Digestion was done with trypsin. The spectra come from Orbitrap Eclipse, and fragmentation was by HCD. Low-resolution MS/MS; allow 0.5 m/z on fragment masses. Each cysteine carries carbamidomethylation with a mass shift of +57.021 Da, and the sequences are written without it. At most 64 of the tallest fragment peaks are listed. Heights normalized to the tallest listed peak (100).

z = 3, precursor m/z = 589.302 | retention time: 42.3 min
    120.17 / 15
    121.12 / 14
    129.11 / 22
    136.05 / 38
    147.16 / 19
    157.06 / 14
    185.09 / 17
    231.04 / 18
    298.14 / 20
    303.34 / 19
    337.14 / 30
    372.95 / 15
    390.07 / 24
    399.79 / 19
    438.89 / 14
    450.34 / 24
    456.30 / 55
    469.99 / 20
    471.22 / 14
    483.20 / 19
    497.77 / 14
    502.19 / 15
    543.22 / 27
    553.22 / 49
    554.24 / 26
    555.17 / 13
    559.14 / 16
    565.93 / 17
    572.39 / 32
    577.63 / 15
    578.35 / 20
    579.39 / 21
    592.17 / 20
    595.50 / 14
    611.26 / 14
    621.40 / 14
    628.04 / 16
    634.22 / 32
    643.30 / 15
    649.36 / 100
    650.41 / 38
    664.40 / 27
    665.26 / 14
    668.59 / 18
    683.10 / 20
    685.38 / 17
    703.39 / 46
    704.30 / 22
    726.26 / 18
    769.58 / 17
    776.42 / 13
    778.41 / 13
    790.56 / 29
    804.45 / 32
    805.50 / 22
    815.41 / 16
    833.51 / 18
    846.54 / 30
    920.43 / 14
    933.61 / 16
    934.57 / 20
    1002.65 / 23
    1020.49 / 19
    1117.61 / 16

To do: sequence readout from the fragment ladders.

Since the precursor at m/z 589.302 has charge 3+, its neutral mass is 1764.884 Da.

We read the y series from the C-terminus, starting from water plus a proton (19.018):
y1 147.16: +128.14 = K/Q
y? 456.30: +309.14 = residues not identified by this step
y? 543.22: +86.92 = S
y? 703.39: +160.17 = C(+57.02)
y? 804.45: +101.06 = T
y? 933.61: +129.16 = E
y? 1020.49: +86.88 = S
y? 1117.61: +97.12 = P
Remaining mass between the last y ion and MH+: 648.28 = residues not identified by this step

b series, N-terminal end first, starting from the mass of a proton (1.007):
b? 337.14: +336.13 = residues not identified by this step
b? 450.34: +113.20 = L/I
b? 578.35: +128.01 = K/Q
b? 649.36: +71.01 = A
b? 833.51: +184.15 = a mass that would fit A + L/I, or P + S

So far the sequence reads [336.13 Da]L(K/Q)APSETCS[309.14 Da](K/Q), with masses in place of the unread parts. Mass does not tell L from I, so L stands for either.

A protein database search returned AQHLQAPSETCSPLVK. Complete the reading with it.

336.13 Da is AQH, whose residues add up to 336.155.
309.14 Da is PLV, whose residues add up to 309.205.
Whole peptide: calculated 1764.883 Da, measured 1764.884.

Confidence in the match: confident, 99%
Ions assigned:
ion	m/z
y1 +K	147.16
y4 +PLV	456.30
y5 +S	543.22
y6 +C	703.39
y7 +T	804.45
y8 +E	933.61
y9 +S	1020.49
y10 +P	1117.61
y15+++	565.93
b3 +AQH	337.14
b4 +L	450.34
b5 +Q	578.35
b6 +A	649.36
b8 +PS	833.51
y1-H2O	129.11
y6-H2O	685.38
b8-H2O	815.41
a6	621.40
b6 isotope	650.41